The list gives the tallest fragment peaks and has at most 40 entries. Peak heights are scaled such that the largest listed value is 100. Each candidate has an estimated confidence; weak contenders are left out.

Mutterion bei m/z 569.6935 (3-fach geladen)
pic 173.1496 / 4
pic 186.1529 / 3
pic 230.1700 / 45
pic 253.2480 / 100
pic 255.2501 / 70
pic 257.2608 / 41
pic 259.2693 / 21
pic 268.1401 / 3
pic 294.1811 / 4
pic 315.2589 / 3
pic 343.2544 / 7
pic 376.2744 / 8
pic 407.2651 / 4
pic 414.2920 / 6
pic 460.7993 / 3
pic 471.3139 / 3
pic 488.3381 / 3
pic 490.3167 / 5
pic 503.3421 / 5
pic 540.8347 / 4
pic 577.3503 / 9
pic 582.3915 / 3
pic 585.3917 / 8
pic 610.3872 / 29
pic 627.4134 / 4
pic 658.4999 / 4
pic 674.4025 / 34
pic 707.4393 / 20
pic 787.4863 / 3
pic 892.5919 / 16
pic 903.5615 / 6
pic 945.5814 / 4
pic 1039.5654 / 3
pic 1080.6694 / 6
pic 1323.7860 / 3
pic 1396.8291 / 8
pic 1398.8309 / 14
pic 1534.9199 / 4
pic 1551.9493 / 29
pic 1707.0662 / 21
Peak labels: 230.1700 -> tag ion, 294.1811 -> int PPV, 315.2589 -> a1, 343.2544 -> b1, 376.2744 -> y1, 407.2651 -> int PPVL, 414.2920 -> b2, 460.7993 -> b7^2, 471.3139 -> b3, 490.3167 -> y2, 540.8347 -> y8^2, 577.3503 -> y3, 610.3872 -> b4-NH3, 627.4134 -> b4, 674.4025 -> y4, 707.4393 -> b5-NH3, 787.4863 -> y5, 903.5615 -> b7-NH3, 1080.6694 -> y8, 1707.0662 -> p
Top candidate: [TMT6plex]-LAGRPPVLPSNK[TMT6plex]
Certainty: almost certain
Other candidates: -
Mods: a TMT 6/10/11-plex tag on the N-terminus and a TMT 6/10/11-plex tag on K12
Calculated monoisotopic mass: 1706.0609 Da
Share of listed intensity explained: 39%
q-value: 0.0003
Protein match: Citrate synthase (KIW84_055064, A0A9D4WXP9)
Residues: 256-267
Precursor neutral mass: 1706.059 Da

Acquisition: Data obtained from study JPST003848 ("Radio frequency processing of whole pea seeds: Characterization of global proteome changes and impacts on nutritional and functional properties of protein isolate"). Species of origin: Lathyrus oleraceus subsp. oleraceus. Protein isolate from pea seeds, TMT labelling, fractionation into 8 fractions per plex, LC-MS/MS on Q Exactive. Recorded for this sample: material: seed protein isolate. The peptides come from proteins digested with trypsin. Measured on Q Exactive.